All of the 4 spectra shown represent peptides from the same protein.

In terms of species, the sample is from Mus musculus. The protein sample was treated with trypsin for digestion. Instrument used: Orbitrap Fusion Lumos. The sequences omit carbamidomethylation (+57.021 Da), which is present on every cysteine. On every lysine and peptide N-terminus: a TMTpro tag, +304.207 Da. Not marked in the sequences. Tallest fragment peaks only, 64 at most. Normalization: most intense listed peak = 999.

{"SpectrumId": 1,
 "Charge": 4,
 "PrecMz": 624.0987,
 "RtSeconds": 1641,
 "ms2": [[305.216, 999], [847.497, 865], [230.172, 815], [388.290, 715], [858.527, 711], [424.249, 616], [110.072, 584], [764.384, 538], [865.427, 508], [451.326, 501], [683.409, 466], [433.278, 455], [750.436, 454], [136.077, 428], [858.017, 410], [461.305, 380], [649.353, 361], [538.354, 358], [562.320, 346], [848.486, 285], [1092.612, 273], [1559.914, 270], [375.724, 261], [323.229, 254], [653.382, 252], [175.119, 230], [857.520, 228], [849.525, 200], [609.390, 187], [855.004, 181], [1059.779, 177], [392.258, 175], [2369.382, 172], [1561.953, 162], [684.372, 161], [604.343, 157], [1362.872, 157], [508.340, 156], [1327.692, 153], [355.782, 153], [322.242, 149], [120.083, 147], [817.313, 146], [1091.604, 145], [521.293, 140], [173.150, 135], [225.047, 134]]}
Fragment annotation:
imm(Y)	136.077
whole tag	305.216
y(4)²⁺	375.724
y(5)²⁺	424.249
b(1)	433.278
y(1)	451.326
y(2)	538.354
b(2)	562.320
b(3)	649.353
y(3)	653.382
int(SYK)	683.409
y(4)	750.436
b(4)	764.384
y(5)	847.497
b(5)	865.427
Best match: QESDTVSYKPPDSK [confident]

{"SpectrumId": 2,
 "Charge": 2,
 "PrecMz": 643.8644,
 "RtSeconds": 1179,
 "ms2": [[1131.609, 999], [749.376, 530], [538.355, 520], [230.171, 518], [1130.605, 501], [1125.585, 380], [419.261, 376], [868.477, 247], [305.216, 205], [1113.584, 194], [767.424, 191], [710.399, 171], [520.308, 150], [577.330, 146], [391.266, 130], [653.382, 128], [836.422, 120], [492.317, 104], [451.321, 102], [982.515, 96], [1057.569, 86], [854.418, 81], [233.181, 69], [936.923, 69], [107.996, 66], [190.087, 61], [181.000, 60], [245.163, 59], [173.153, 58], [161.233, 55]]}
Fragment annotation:
whole tag	305.216
a(1)	391.266
b(1)	419.261
y(1)	451.321
a(2)	492.317
b(2)	520.308
y(2)	538.355
b(3)	577.330
y(3)	653.382
y(4)	710.399
b(5)	749.376
y(5)	767.424
b(6)	836.422
y(6)	868.477
Best match: NTGGDSK [confident]

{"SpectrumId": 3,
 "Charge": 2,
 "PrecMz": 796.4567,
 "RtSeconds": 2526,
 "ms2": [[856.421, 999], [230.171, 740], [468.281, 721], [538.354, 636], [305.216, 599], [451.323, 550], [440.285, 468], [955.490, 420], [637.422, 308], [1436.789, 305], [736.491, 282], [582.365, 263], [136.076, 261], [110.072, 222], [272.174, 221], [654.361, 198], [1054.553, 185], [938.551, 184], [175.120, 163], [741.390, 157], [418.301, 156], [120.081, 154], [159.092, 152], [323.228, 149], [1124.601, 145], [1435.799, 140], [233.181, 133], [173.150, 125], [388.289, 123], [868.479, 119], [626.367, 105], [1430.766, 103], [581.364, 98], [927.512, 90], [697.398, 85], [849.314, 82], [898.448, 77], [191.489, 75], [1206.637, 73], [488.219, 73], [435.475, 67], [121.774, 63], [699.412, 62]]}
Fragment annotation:
imm(Y)	136.076
imm(W)	159.092
whole tag	305.216
a(1)	440.285
y(1)	451.323
b(1)	468.281
int(WSDV)	488.219
y(2)	538.354
a(2)	626.367
y(3)	637.422
b(2)	654.361
y(4)	736.491
b(3)	741.390
b(4)	856.421
y(6)	938.551
b(5)	955.490
b(6)	1054.553
Best match: YWSDVVSK [confident]

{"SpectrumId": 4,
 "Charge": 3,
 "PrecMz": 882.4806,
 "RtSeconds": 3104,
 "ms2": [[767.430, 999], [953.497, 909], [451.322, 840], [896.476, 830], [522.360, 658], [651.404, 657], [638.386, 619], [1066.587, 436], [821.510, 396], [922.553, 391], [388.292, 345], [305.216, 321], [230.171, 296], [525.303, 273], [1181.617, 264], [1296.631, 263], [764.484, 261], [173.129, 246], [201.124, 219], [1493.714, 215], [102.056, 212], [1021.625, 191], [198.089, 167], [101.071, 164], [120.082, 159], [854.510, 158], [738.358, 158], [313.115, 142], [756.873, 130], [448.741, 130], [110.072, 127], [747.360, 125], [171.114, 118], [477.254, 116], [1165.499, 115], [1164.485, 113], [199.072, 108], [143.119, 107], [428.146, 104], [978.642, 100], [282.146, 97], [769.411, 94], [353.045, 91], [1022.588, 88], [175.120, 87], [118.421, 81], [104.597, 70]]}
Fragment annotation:
imm(Q)	101.071
imm(E)	102.056
int(GL-CO)	143.119
int(GL)	171.114
int(SI-CO)	173.129
int(SI)	201.124
whole tag	305.216
y(1)	451.322
y(2)	522.360
b(2)	525.303
b(3)	638.386
y(3)	651.404
y(4)	764.484
b(4)	767.430
y(5)	821.510
b(5)	896.476
y(6)	922.553
b(6)	953.497
y(7)	1021.625
b(7)	1066.587
b(8)	1181.617
b(9)	1296.631
b(11)-H2O	1493.714
Best match: GYLEEGLDDQSIVTGLEAK [confident]

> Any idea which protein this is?
Testis-expressed protein 2 (Tex2, Q6ZPJ0).

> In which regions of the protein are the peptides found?
GYLEEGLDDQSIVTGLEAK (54-72), QESDTVSYKPPDSK (227-240), NTGGDSK (254-260), YWSDVVSK (841-848).

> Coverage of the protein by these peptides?
Out of 1128 residues, 48; that is 4%.